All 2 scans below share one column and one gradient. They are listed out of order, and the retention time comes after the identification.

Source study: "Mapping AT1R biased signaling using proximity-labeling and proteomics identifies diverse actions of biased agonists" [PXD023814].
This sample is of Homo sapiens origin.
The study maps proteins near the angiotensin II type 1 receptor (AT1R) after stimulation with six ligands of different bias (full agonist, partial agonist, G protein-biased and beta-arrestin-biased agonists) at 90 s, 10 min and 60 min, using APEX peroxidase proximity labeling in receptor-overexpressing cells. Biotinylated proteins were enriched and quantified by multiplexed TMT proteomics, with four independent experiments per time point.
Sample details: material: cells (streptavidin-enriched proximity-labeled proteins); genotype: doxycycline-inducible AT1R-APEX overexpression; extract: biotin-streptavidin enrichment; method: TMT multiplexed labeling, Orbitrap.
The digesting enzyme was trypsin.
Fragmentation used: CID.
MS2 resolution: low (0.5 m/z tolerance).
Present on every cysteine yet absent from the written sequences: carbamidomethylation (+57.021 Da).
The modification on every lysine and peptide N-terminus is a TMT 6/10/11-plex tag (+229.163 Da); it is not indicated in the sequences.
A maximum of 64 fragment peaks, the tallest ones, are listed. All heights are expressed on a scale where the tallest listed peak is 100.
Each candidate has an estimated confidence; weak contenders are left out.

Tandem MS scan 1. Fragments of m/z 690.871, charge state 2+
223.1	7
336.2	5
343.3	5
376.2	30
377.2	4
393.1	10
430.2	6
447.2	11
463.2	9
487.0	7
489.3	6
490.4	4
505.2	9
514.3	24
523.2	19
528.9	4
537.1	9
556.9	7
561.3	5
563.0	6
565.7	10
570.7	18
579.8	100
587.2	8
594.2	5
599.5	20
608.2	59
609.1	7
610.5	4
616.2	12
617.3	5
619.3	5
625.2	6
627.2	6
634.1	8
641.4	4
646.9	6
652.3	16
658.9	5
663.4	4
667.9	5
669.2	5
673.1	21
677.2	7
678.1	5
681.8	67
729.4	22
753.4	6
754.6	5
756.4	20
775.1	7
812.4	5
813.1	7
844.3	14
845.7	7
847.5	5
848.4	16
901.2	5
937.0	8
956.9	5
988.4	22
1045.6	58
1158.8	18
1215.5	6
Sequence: LSWLDGSGLGF, probability 99%
Assignments:
681.8: parent-H2O++
1045.6: b8
729.4: b4
988.4: b7
652.3: y7
844.3: b5
616.2: b3
393.1: y4
537.1: y6
634.1: y7-H2O
223.1: y2
430.2: b2
1215.5: b10
617.3: b3 13C
336.2: y3
343.3: b1
tR = 94.2 min

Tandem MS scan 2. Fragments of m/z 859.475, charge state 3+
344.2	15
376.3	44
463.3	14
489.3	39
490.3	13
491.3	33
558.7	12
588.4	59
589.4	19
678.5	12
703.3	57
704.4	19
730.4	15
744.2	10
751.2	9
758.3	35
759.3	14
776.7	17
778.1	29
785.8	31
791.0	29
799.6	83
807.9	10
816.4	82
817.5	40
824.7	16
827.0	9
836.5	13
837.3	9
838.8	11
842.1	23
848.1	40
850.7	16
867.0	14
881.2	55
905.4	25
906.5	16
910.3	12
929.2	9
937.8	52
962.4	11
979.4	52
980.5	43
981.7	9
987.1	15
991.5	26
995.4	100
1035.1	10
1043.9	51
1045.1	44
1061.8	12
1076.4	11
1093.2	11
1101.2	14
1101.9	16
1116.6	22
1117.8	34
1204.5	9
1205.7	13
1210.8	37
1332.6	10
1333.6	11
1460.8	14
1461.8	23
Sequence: NFPGIFGNQQQHYLDVIK, probability 99%
Assignments:
995.4: y15++ or b15++
799.6: b12++
816.4: y5
588.4: y3
703.3: y4
881.2: b13++
937.8: b14++
979.4: y6
1043.9: y16++
376.3: y1
817.5: y5 13C
489.3: y2
758.3: b5
491.3: b2
905.4: b6
1116.6: y7
704.4: y4 13C
589.4: y3 13C
906.5: b6 13C
344.2: b1
759.3: b5 13C
1460.8: b11
463.3: a2
1101.2: b17++
836.5: y12++
490.3: y2 13C
910.3: y13++
962.4: b7
1076.4: b8
807.9: y11++
1332.6: b10
1204.5: b9
751.2: y10++
tR = 71.5 min